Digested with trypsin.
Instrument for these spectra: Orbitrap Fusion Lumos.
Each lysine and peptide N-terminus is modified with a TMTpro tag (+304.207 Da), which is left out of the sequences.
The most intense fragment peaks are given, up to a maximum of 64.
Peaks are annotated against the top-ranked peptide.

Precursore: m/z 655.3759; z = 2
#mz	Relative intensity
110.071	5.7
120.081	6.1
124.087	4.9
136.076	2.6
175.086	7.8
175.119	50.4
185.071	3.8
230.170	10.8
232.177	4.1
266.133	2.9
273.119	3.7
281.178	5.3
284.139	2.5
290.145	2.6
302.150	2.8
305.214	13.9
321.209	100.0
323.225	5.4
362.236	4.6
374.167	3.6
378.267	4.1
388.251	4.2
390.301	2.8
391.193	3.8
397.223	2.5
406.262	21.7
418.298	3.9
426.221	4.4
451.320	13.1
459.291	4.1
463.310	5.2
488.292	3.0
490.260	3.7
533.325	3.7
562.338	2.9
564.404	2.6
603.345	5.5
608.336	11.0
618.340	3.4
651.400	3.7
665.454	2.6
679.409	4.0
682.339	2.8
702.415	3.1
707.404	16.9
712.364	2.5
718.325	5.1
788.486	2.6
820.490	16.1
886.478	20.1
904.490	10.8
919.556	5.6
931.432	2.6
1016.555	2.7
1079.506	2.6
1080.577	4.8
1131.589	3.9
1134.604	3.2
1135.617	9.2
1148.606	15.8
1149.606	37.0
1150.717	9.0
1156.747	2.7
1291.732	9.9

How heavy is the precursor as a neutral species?
1308.737 Da, obtained as 2 × (m/z − 1.00728).

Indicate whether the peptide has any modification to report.
Yes. Modification(s): oxidation on W2.

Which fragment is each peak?
  175.119 y1 +R
  290.145 y2 +D
  391.193 y3 +T
  490.260 y4 +V
  603.345 y5 +L
  702.415 y6 +V
  904.490 y7 +W(ox)
  406.262 b1 +T
  608.336 b2 +W(ox)
  707.404 b3 +V
  820.490 b4 +L
  919.556 b5 +V
  273.119 y2-17
  374.167 y3-17
  886.478 y7-18
  378.267 a1
  679.409 a3
  305.214 whole tag

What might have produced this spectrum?
TW(ox)VLVTDR 0.90

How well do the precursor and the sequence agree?
m/z calculated: 655.3754. Resulting error: +0.8 ppm.